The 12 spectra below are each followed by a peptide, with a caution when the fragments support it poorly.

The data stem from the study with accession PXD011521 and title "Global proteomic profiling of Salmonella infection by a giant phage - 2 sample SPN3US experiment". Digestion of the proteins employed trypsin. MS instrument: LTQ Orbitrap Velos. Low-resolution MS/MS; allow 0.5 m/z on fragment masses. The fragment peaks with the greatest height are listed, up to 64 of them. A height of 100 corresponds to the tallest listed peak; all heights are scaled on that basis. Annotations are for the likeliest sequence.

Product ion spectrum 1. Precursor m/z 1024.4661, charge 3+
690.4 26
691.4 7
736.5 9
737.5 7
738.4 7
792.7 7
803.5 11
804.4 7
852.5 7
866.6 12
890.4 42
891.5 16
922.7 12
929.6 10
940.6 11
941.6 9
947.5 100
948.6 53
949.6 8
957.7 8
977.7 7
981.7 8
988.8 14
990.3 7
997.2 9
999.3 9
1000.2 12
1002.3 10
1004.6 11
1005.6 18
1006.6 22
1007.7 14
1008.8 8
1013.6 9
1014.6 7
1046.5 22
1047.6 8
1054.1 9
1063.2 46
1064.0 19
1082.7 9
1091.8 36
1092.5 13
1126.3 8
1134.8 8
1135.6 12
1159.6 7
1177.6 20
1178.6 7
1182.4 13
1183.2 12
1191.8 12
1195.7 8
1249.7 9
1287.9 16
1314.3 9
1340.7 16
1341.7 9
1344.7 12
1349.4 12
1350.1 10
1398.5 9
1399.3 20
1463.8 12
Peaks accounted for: 690.4 y6 | 691.4 y6 M+1 | 792.7 b14^2+ | 803.5 y7 | 804.4 y7 M+1 | 866.6 b15^2+ | 890.4 y8 | 891.5 y8 M+1 | 947.5 y9 | 948.6 y9 M+1 | 1004.6 b17-H2O^2+ or y18-H2O^2+ | 1013.6 b17^2+ or y18^2+ | 1046.5 y10 | 1047.6 y10 M+1 | 1054.1 b18-H2O^2+ | 1063.2 b18^2+ | 1091.8 b19^2+ | 1177.6 y11 | 1178.6 y11 M+1 | 1191.8 b21^2+ | 1314.3 y23^2+ | 1340.7 y12 | 1341.7 y12 M+1 | 1349.4 b24^2+
First choice: GIME(+14.02)GEYDHLPEQAFYMVGSIDEAVEK
Reliability: 40%
Other contenders: GIMEGE(+14.02)YDHLPEQAFYMVGSIDEAVEK, 20%; GIMEGEYDHLPE(+14.02)QAFYMVGSIDEAVEK, 15%; GIMEGEYD(+14.02)HLPEQAFYMVGSIDEAVEK, 5%; other, 20%
The doubt is over which residue is modified.
Observed mass: 3070.376 Da

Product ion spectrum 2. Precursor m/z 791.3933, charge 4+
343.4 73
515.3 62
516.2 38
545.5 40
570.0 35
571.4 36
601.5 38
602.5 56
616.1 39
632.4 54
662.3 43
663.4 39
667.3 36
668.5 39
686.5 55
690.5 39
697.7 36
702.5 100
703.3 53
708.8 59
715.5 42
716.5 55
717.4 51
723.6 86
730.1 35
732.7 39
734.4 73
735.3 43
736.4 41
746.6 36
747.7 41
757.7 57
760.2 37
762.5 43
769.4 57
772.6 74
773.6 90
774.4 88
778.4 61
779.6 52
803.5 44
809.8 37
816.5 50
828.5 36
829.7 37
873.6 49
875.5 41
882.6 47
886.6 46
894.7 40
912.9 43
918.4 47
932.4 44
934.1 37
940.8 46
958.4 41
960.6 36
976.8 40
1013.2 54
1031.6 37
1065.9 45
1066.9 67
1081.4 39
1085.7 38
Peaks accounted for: 343.4 y3 | 515.3 b6 | 571.4 y5 | 662.3 b7 | 702.5 y6 | 703.3 y6 M+1 | 708.8 b15^2+ | 816.5 b18^2+ | 873.6 y16^2+ | 918.4 b9 | 1031.6 b10
First choice: SAADAVFQQLGGGDVSGAMQDIDLIMDIPVK with an M+1 precursor
Reliability: 90%
Other contenders: none close
Monoisotopic mass: 3160.5421 Da
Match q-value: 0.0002
Observed mass: 3161.544 Da (M+1 peak)

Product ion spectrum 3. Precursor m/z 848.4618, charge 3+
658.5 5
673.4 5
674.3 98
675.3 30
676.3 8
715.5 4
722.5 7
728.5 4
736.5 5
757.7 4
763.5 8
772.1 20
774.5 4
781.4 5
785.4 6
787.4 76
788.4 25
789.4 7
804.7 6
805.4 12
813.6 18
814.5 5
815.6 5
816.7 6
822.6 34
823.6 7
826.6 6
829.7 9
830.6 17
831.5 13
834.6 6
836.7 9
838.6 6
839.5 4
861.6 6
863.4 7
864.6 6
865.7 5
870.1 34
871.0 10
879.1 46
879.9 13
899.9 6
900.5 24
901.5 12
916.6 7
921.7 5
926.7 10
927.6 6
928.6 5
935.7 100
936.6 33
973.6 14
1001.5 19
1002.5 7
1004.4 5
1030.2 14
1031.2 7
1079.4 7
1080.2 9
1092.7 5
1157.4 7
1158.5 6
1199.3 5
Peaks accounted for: no ion series assigned
First choice: unknown
Observed mass: 2542.364 Da

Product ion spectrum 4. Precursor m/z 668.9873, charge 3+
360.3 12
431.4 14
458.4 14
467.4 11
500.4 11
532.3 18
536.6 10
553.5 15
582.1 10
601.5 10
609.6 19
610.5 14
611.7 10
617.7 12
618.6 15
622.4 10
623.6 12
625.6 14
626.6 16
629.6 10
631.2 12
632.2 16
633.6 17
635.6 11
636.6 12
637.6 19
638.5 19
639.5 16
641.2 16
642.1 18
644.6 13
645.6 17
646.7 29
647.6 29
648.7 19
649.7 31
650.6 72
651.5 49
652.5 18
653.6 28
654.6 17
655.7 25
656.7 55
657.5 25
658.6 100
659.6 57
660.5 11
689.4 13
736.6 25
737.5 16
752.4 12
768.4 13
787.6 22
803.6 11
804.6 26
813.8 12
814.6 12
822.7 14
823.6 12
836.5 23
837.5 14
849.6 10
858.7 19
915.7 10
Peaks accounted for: 360.3 y3 | 431.4 y4 | 467.4 b9^2+ | 532.3 y5 | 553.5 b11^2+ | 752.4 y7 | 787.6 b15^2+ | 858.7 b17^2+
First choice: HIAAPNETVATM(+15.99)GYTAANR with an M+1 precursor
Reliability: 95%
Other contenders: none close
Monoisotopic mass: 2002.9531 Da
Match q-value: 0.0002
Observed mass: 2003.940 Da (M+1 peak)

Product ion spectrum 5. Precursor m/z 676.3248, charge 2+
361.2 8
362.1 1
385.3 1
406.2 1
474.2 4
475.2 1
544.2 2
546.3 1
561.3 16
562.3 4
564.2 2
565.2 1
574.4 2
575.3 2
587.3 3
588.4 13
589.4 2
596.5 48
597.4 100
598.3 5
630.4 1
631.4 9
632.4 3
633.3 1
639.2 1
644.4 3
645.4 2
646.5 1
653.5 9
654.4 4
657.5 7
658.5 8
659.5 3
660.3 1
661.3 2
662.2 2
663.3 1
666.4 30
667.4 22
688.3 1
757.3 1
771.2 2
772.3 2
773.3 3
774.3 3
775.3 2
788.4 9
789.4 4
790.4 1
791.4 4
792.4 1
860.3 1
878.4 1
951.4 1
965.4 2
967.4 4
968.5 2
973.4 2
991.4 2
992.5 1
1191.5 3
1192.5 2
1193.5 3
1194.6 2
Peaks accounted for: 361.2 y3 | 362.1 y3 M+1 | 474.2 y4 | 475.2 y4 M+1 | 544.2 y5-NH3 | 561.3 y5 | 562.3 y5 M+1 | 564.2 b5 | 565.2 b5 M+1 | 588.4 y10-H2O^2+ | 597.4 y10^2+ | 773.3 b7-H2O | 774.3 b7-NH3 | 788.4 y7 | 789.4 y7 M+1 | 791.4 b7 | 792.4 b7 M+1 | 973.4 b9-H2O | 1193.5 y10 | 1194.6 y10 M+1
First choice: GTP(+15.99)EYNISLGER
Reliability: 65%
Other contenders: other, 35%
Observed mass: 1350.635 Da

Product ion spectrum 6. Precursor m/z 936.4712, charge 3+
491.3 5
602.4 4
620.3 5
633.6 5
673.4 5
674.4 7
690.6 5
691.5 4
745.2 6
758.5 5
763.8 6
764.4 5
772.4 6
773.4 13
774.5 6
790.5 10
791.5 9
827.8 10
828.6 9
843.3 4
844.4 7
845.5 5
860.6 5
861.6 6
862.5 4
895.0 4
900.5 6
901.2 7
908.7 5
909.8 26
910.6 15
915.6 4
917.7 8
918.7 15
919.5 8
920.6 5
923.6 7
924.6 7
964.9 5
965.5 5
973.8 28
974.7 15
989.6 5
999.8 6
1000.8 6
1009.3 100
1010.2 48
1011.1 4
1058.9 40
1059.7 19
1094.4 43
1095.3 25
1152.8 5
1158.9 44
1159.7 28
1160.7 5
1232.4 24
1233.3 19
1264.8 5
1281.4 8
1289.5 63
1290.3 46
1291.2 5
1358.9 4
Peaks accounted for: 491.3 b4 | 620.3 b5 | 690.6 y12^2+ | 773.4 y7-H2O or b7-NH3 | 790.5 b7 | 827.8 y14^2+ | 844.4 b8-NH3 | 861.6 b8 | 909.8 y15^2+ | 973.8 y16^2+ | 989.6 b9 | 1009.3 y17^2+ | 1058.9 y18^2+ | 1094.4 y19^2+ | 1158.9 y20^2+ | 1232.4 y21^2+ | 1264.8 y11 | 1289.5 y22^2+
First choice: TQNFEAVAQYQFDFGLRPSIAYLK with an M+1 precursor
Reliability: 55%
Other contenders: TQNFEAVAQYQ(+0.98)FDFGLRPSIAYLK, 30%; other, 15%
The 1 Da shift has two readings: isotope or deamidation.
Observed mass: 2806.392 Da (M+1 peak)

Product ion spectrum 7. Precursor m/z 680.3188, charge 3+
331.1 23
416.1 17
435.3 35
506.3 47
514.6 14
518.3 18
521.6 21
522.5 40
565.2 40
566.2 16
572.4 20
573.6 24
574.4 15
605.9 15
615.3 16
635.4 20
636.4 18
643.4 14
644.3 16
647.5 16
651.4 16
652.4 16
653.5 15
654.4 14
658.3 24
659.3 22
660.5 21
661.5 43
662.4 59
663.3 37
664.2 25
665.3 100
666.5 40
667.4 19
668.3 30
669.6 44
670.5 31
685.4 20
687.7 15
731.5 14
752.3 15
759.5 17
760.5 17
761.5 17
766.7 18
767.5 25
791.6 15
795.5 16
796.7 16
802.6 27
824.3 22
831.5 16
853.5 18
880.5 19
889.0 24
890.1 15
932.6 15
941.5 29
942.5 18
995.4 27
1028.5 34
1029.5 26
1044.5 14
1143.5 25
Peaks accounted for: 435.3 y3 | 506.3 y4 | 518.3 b5 | 522.5 y8^2+ | 644.3 y10^2+ | 651.4 y5-H2O | 665.3 b6 | 666.5 b6 M+1 | 669.6 y5 | 752.3 b7 | 761.5 y12^2+ | 767.5 b13^2+ | 880.5 b8 | 995.4 b9 | 1044.5 y8
First choice: LFADAFSQDP(+15.99)DFYAFIR
Reliability: 70%
Other contenders: other, 30%
Observed mass: 2037.935 Da

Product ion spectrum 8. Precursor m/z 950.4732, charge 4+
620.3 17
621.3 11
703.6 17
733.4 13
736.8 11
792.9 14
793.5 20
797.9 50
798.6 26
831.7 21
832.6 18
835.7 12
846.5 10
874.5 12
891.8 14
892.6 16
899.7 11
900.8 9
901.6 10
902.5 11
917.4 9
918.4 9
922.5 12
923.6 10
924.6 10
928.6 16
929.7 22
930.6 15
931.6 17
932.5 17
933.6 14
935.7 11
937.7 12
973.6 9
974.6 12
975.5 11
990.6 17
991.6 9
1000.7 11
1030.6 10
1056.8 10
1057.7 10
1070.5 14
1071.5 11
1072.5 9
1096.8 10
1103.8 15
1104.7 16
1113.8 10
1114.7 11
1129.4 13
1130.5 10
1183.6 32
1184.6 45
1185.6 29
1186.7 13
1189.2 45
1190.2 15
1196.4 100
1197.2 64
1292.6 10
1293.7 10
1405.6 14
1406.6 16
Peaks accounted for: no ion series assigned
First choice: unassigned
Observed mass: 3797.864 Da

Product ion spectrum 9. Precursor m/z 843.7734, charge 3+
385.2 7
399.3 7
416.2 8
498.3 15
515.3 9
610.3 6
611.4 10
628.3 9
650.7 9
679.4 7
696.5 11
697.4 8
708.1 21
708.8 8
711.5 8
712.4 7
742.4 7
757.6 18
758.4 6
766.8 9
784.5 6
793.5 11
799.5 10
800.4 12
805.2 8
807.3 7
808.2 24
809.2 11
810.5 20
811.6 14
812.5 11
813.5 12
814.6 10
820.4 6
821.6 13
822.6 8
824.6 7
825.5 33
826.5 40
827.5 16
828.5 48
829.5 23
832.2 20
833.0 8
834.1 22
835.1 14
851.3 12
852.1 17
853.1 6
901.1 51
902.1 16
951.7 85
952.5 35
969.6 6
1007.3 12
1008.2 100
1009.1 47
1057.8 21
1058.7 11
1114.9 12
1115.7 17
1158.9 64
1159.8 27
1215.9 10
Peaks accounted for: 385.2 y3 | 399.3 b4-NH3 | 416.2 b4 | 498.3 b5-NH3 | 515.3 b5 | 610.3 b6-H2O | 611.4 b6-NH3 | 628.3 b6 | 650.7 y11^2+ or b13-H2O^2+ | 708.1 y12^2+ | 711.5 b7-H2O | 742.4 y6 | 757.6 y13^2+ | 800.4 a8 | 808.2 y14^2+ | 824.6 y7-NH3 | 828.5 b8 | 829.5 b8 M+1 | 851.3 y15^2+ | 901.1 y16^2+ | 951.7 y17^2+ | 969.6 y8 | 1008.2 y18^2+ | 1057.8 y19^2+ | 1158.9 y21^2+ | 1215.9 y22^2+
First choice: VNSDVLTVSTVN(+0.98)SQDQVTQKPLR
Reliability: 40%
Other contenders: VNSDVLTVSTVNSQ(+0.98)DQVTQKPLR, 40%; VNSDVLTVSTVNSQDQ(+0.98)VTQKPLR, 10%
The doubt is over which residue is modified.
Observed mass: 2528.298 Da

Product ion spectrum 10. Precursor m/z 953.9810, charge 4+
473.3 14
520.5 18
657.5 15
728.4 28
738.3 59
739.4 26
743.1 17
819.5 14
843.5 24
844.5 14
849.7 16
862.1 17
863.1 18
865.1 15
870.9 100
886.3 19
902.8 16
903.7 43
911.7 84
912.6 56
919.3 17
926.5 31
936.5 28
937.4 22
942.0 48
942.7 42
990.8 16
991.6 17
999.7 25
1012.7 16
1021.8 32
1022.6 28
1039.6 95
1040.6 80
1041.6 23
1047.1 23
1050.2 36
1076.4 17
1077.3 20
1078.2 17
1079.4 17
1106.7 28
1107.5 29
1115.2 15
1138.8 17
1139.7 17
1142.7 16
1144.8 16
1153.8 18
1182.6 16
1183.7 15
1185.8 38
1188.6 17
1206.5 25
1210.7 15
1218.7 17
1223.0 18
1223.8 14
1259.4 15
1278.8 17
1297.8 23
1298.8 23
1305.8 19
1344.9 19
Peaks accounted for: 473.3 y4 | 657.5 y6 | 728.4 y7 | 743.1 y13^2+ | 843.5 y8 | 844.5 y8 M+1 | 926.5 b17-H2O^2+ | 1021.8 y18^2+ | 1182.6 b11 | 1183.7 b11 M+1 | 1185.8 y21^2+ | 1218.7 y11 | 1259.4 y22^2+ | 1297.8 b23^2+
First choice: AVIVLDENDNVIFSQLVDEITHEPDYDAALNVLK with an M+1 precursor
Reliability: 65%
Other contenders: AVIVLDENDNVIFSQ(+0.98)LVDEITHEPDYDAALNVLK, 10%; other, 25%
The 1 Da shift has two readings: isotope or deamidation.
Observed mass: 3811.895 Da (M+1 peak)

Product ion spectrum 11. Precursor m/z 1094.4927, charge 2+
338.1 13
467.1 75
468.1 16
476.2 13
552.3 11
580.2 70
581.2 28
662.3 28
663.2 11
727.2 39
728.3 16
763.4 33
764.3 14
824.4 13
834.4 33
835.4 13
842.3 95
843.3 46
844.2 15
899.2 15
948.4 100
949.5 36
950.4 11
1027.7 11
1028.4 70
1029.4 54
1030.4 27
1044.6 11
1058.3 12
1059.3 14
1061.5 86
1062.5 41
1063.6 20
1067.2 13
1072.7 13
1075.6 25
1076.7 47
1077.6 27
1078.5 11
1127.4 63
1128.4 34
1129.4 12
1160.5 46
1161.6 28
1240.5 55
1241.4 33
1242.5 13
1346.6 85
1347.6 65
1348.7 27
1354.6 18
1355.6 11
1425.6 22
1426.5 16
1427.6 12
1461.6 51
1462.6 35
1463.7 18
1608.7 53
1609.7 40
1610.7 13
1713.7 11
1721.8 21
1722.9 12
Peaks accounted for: 338.1 b3 | 467.1 b4 | 468.1 b4 M+1 | 476.2 y4 | 552.3 a5 | 580.2 b5 | 581.2 b5 M+1 | 662.3 y6 | 663.2 y6 M+1 | 727.2 b6 | 728.3 b6 M+1 | 763.4 y7 | 764.3 y7 M+1 | 824.4 b7-H2O | 834.4 y8 | 835.4 y8 M+1 | 842.3 b7 | 843.3 b7 M+1 | 899.2 b8 | 948.4 y9 | 949.5 y9 M+1 | 1028.4 b9 | 1029.4 b9 M+1 | 1061.5 y10 | 1062.5 y10 M+1 | 1127.4 b10 | 1128.4 b10 M+1 | 1160.5 y11 | 1161.6 y11 M+1 | 1240.5 b11 | 1241.4 b11 M+1 | 1346.6 y13 | 1347.6 y13 M+1 | 1354.6 b12 | 1355.6 b12 M+1 | 1425.6 b13 | 1426.5 b13 M+1 | 1461.6 y14 | 1462.6 y14 M+1 | 1608.7 y15 | 1609.7 y15 M+1 | 1721.8 y16 | 1722.9 y16 M+1
First choice: C(+39.99)GHELFDGEVINATGETLDK
Reliability: 70%
Other contenders: other, 30%
Observed mass: 2186.971 Da

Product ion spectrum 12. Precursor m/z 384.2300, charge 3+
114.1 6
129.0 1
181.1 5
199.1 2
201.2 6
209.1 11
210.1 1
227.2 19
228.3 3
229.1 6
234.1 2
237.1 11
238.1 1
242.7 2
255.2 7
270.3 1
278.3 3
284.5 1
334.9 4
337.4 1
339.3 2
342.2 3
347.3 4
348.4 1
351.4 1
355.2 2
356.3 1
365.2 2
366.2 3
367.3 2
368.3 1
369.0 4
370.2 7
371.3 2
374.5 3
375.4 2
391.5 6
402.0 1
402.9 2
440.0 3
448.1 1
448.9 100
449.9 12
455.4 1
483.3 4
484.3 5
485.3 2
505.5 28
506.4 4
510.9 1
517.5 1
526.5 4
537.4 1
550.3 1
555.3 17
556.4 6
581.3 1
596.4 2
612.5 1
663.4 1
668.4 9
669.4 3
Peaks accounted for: 114.1 a1 | 227.2 a2 | 237.1 b2-H2O | 255.2 b2 | 278.3 y5^2+ | 342.2 a3 | 347.3 y3 | 370.2 b3 | 371.3 b3 M+1 | 402.9 b7^2+ | 448.9 y8^2+ | 483.3 b4 | 484.3 y4 | 485.3 y4 M+1 | 505.5 y9^2+ | 555.3 y5 | 556.4 y5 M+1 | 668.4 y6 | 669.4 y6 M+1
First choice: (+42.01)-VLDLIAHISK
Reliability: 80%
Other contenders: other, 20%
Observed mass: 1149.668 Da